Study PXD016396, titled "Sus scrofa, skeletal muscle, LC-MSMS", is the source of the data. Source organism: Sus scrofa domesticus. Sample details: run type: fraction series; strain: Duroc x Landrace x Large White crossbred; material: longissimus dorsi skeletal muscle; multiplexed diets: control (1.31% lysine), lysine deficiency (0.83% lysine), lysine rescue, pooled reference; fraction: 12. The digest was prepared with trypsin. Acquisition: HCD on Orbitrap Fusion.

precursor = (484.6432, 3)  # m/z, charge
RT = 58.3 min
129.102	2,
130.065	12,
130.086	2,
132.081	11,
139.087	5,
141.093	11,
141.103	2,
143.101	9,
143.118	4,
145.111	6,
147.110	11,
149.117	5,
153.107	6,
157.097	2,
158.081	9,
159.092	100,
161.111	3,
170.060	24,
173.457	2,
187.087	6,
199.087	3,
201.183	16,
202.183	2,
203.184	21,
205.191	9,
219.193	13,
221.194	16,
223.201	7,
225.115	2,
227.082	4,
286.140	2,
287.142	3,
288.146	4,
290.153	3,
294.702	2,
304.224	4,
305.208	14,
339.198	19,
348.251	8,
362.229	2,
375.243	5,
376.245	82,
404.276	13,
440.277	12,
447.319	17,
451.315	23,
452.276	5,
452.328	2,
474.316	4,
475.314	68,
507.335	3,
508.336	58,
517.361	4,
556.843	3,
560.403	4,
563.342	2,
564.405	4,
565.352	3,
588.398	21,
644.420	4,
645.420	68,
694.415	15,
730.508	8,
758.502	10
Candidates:
1. [+304.2054]-AVLGLWGK[+304.2054] 0.99
Modified residues: an iTRAQ 8-plex tag on the N-terminus and an iTRAQ 8-plex tag on K8
Error: -3.0 ppm
Share of listed intensity explained: 63%
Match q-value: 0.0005
Measured neutral mass: 1450.908 Da
Cleavage: one end was not made by the enzyme
Residues whose order the peaks leave open: none
Marked peaks: [(451.32, "y1"), (508.34, "y2"), (694.42, "y3"), (376.25, "b1"), (475.31, "b2"), (588.40, "b3"), (645.42, "b4"), (758.50, "b5"), (339.20, "y3-17^2"), (348.25, "a1"), (447.32, "a2"), (560.40, "a3"), (730.51, "a5"), (159.09, "immonium W"), (305.21, "cleaved tag")]